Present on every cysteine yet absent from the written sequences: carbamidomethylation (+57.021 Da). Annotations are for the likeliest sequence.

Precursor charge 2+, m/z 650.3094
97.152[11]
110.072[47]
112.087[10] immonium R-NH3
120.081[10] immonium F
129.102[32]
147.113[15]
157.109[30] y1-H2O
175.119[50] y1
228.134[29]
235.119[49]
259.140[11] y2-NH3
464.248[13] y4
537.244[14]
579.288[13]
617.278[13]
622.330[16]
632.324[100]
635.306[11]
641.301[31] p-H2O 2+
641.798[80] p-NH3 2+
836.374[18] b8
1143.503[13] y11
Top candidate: RGMSGAFETSTR - high
Modifications: none | Elemental formula: C52H86N18O19S | Backbone bonds with an ion: 3 of 11 | Precursor neutral mass: 1298.604 Da | Order not shown by the fragments: G2-E8, T9-T11

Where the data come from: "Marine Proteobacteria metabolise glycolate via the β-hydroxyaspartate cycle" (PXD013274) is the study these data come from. Sample organism: Paracoccus denitrificans PD1222. Conditions of this sample: strain: PD1222; material: cells; time: mid-exponential phase; extract: SDS lysate, tryptic peptides (SP3). Digestion of the proteins employed trypsin. Spectrometer: Q Exactive.